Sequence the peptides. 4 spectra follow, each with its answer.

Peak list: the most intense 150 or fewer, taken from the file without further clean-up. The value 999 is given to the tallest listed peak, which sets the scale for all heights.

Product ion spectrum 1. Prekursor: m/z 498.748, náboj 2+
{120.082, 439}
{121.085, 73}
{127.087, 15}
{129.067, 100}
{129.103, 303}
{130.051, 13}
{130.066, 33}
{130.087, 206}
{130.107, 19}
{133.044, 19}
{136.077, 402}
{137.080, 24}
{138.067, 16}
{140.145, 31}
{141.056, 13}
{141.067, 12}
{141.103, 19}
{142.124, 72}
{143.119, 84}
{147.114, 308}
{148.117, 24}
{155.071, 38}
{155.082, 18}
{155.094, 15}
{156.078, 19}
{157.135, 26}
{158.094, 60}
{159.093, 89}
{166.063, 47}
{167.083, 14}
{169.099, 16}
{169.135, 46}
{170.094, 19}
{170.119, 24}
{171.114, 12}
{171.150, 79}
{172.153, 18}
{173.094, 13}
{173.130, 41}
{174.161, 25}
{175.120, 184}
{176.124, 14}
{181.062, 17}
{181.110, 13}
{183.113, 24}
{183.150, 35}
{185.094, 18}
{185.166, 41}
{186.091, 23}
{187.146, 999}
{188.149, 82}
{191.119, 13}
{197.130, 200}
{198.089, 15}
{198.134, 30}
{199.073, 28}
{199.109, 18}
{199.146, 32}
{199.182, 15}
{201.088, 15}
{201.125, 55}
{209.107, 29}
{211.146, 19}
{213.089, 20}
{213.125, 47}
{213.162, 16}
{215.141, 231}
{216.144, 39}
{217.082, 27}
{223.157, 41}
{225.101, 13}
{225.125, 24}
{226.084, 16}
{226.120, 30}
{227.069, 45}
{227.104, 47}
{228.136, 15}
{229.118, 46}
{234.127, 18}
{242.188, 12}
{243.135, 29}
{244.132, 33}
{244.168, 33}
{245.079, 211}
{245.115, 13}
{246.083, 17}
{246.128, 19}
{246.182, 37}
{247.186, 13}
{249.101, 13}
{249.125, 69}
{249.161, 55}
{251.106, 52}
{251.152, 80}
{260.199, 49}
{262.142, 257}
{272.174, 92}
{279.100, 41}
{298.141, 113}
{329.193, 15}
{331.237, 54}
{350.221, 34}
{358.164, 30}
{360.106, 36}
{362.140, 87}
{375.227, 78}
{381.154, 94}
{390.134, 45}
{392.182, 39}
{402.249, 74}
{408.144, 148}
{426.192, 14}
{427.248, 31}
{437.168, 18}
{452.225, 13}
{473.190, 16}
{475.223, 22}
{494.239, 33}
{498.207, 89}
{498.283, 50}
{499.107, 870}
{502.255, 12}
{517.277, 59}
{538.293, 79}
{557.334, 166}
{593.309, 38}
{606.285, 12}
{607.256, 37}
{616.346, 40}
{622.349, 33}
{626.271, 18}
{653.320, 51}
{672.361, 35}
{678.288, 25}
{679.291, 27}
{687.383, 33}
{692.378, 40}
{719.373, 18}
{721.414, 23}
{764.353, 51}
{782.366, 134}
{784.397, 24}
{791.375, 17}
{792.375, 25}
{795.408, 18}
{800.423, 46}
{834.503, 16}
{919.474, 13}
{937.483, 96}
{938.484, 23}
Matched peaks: 129.103 y1-H2O | 130.087 y1-NH3 | 136.077 immonium Y | 137.080 immonium Y M+1 | 147.114 y1 | 148.117 y1 M+1 | 187.146 a2 | 188.149 a2 M+1 | 197.130 b2-H2O | 198.134 b2-H2O M+1 | 215.141 b2 | 216.144 b2 M+1 | 244.132 y2-H2O | 245.115 y2-NH3 | 262.142 y2 | 358.164 int IED | 375.227 y3 | 390.134 int EDY-H2O | 392.182 int DYI | 408.144 int EDY | 538.293 y4 | 653.320 y5 | 764.353 y6-H2O | 782.366 y6
Likeliest peptide: TIEDYIDK
Certainty: firm
Monoisotopic mass: 995.4811 Da
Source protein: Interleukin-1 receptor-associated kinase 4 (IRAK4, Q9NWZ3)
Residues: 409-416
Order taken from the database: T1-I2

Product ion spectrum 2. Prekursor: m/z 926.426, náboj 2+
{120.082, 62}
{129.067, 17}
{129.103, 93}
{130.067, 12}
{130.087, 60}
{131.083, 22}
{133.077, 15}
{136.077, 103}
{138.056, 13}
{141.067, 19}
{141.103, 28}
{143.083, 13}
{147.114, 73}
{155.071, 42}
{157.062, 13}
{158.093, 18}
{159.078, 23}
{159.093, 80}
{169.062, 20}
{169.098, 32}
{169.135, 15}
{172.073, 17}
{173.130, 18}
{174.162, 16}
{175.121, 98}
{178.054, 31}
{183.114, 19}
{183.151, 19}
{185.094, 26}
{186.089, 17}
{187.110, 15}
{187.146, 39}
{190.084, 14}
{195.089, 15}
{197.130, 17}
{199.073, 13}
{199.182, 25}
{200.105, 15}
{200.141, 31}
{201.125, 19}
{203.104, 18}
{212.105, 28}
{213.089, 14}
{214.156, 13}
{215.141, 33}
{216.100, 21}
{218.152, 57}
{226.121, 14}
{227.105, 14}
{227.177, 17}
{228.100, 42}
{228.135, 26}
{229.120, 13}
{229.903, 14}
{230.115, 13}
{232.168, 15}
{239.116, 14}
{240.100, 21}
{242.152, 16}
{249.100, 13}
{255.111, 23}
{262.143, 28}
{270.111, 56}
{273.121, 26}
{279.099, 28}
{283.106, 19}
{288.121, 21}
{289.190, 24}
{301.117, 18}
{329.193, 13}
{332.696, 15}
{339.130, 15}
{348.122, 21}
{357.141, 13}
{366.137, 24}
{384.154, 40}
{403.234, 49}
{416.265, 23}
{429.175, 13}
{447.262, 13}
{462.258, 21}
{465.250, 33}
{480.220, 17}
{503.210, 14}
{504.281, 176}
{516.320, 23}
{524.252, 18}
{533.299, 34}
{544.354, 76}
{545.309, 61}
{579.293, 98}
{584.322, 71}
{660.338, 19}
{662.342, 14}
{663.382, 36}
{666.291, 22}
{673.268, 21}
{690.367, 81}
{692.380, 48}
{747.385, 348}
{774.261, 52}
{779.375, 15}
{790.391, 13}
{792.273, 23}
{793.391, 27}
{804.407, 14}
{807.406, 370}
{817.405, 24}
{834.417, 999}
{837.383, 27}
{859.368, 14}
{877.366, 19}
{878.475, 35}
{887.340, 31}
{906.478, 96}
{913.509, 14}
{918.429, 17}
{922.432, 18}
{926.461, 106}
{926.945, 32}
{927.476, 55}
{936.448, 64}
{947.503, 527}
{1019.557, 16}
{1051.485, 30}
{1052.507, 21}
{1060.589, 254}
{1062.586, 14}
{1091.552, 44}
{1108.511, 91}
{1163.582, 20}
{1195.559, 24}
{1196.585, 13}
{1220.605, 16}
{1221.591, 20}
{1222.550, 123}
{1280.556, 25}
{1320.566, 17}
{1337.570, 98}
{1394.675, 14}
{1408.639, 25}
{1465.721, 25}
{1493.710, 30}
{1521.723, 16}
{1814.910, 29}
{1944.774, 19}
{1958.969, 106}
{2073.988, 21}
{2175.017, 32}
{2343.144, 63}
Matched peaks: 129.103 y1-H2O | 130.087 y1-NH3 | 147.114 y1 | 159.093 immonium W | 185.094 b2-H2O | 203.104 b2 | 262.143 y2 | 357.141 b4-H2O | 462.258 y4 | 503.210 b5 | 533.299 y5 | 662.342 y6 | 793.391 y7 | 922.432 y8 | 1108.511 y9 | 1221.591 y10
Likeliest peptide: TTDGQQIWEMEATVDK
Certainty: good
Monoisotopic mass: 1850.8356 Da
Source protein: Nuclear factor of activated T-cells, cytoplasmic 2 (NFATC2, Q13469)
Residues: 615-630
Order taken from the database: D3-Q5, T13-V14

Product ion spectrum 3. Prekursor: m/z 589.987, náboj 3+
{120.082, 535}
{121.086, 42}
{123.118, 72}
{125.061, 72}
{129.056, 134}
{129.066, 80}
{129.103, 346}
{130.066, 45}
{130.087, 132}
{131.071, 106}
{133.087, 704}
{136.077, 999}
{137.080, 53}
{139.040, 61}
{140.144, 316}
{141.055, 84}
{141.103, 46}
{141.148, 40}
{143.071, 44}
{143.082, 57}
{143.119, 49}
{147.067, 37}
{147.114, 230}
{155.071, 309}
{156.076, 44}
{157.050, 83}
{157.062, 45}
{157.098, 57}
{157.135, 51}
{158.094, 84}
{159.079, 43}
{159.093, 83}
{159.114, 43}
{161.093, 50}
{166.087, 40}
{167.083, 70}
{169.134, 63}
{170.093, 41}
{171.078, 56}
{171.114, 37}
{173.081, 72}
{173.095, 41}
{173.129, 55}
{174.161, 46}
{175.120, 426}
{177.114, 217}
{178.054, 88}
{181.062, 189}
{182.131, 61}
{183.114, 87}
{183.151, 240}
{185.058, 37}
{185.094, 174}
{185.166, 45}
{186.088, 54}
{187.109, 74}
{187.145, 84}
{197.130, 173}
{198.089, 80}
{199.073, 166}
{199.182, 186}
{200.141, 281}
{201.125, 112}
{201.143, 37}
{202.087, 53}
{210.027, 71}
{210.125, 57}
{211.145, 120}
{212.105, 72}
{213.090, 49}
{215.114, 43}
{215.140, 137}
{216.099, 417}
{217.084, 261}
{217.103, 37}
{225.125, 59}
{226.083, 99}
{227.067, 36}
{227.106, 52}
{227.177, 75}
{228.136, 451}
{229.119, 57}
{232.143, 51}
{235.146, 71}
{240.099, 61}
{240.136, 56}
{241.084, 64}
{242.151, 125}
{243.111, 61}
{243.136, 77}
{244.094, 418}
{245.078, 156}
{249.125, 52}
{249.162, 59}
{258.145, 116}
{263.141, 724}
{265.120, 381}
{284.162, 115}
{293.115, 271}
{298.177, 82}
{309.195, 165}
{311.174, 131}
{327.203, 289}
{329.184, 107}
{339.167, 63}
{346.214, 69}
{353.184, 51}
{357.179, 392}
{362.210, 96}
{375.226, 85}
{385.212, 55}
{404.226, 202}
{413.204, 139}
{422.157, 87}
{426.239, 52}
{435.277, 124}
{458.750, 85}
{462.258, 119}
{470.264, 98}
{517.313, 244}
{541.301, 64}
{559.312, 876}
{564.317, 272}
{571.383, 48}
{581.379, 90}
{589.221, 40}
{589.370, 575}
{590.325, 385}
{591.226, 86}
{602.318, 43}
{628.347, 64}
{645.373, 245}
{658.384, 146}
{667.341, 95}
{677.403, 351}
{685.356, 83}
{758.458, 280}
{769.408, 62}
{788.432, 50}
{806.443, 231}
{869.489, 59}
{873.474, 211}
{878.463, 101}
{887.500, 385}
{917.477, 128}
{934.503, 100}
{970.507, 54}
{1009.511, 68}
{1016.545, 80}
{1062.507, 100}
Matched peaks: 129.103 y1-H2O | 130.087 y1-NH3 | 147.114 y1 | 216.099 a2 | 217.103 a2 M+1 | 226.083 b2-H2O | 227.067 b2-NH3 | 244.094 b2 | 258.145 y2-H2O | 284.162 int VPS | 298.177 int SPI | 329.184 a3 | 339.167 b3-H2O | 357.179 b3 | 375.226 y3 | 385.212 y7-NH3²⁺ | 413.204 int PSVE | 426.239 int IQSP | 462.258 y4 | 470.264 b4 | 541.301 y5-H2O | 559.312 y5 | 658.384 y6 | 667.341 b6-H2O | 685.356 b6 | 769.408 y7-NH3 | 873.474 y8 | 878.463 b8-NH3
Likeliest peptide: NEIIQSPISQVPSVEK
Certainty: firm
Monoisotopic mass: 1766.9414 Da
Source protein: Zinc finger FYVE domain-containing protein 16 (ZFYVE16, Q7Z3T8)
Residues: 934-949
Order taken from the database: N1-E2, Q5-S6, P7-I8, S9-Q10, V14-E15

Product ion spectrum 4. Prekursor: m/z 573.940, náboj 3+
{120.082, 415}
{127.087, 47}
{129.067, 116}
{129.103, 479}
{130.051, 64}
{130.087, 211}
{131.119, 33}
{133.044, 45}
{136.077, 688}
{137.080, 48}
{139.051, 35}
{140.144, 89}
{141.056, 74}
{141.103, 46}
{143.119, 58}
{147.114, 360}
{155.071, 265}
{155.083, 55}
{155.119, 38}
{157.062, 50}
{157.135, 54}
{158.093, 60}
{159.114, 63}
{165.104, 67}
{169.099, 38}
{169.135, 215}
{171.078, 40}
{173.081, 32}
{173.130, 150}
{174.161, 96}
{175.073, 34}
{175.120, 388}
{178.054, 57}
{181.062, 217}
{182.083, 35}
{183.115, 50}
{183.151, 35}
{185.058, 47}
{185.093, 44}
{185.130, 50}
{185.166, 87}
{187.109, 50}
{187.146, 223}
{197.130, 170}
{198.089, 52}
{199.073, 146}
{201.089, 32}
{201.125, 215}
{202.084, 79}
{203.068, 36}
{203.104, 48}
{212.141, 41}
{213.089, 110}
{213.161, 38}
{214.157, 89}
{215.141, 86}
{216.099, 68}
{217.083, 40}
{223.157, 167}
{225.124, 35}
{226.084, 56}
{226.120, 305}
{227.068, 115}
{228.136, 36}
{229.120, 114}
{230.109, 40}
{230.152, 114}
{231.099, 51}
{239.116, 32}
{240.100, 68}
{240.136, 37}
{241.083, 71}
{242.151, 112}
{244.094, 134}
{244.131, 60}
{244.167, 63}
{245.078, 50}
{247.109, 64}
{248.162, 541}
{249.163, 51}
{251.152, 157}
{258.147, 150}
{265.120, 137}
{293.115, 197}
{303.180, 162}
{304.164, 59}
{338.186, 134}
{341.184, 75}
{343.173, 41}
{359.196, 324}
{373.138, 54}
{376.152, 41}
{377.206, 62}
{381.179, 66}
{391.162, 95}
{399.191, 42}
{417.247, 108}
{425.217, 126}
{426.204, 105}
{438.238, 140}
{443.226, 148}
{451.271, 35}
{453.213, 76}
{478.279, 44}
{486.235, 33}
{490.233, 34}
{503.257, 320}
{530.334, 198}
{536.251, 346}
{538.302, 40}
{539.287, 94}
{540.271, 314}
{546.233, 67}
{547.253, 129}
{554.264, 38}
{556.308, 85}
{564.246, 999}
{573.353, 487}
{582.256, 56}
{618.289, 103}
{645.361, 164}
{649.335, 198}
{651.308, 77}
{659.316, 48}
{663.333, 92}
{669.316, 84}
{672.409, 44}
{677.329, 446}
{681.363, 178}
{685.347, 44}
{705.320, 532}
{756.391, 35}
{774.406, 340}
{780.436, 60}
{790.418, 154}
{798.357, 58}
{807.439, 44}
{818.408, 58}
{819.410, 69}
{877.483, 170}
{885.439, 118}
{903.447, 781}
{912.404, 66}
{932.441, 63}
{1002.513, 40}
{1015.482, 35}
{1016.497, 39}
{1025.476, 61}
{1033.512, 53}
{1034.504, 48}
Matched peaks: 129.103 y1-H2O | 130.087 y1-NH3 | 136.077 immonium Y | 137.080 immonium Y M+1 | 147.114 y1 | 217.083 a2 | 227.068 b2-H2O | 230.152 y2-H2O | 245.078 b2 | 248.162 y2 | 249.163 y2 M+1 | 338.186 int SIH | 359.196 y3-H2O | 373.138 int NEE | 377.206 y3 | 451.271 int SIHI | 453.213 int DSIH | 478.279 int HILN | 540.271 y4 | 554.264 a5 | 564.246 b5-H2O | 582.256 b5 | 651.308 y5-H2O | 669.316 y5 | 677.329 b6-H2O | 790.418 b7-H2O | 798.357 y6 | 912.404 y7 | 1033.512 b9-H2O
Likeliest peptide: EDSIHILNEEYETK
Certainty: firm
Monoisotopic mass: 1718.7999 Da
Source protein: Golgin subfamily A member 4 (GOLGA4, Q13439)
Residues: 935-948
Order taken from the database: E1-D2, S3-H5

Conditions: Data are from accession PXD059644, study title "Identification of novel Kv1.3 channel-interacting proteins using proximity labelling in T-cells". The sample analysed here came from Homo sapiens. Proximity-labelling proteomics to find proteins interacting with the Kv1.3 potassium channel in Jurkat T cells. TurboID was fused to the N or C terminus of Kv1.3, or to a C-terminal fusion lacking the PDZ-binding motif, and stably expressed. Biotinylated proteins (streptavidin pull-down) and whole-cell proteomes were compared with untransduced control cells (n=3 per group). The protein sample was treated with trypsin for digestion. Spectra were acquired on Q Exactive. Processing: isotope clusters collapsed and converted to charge 1; other peaks left as measured.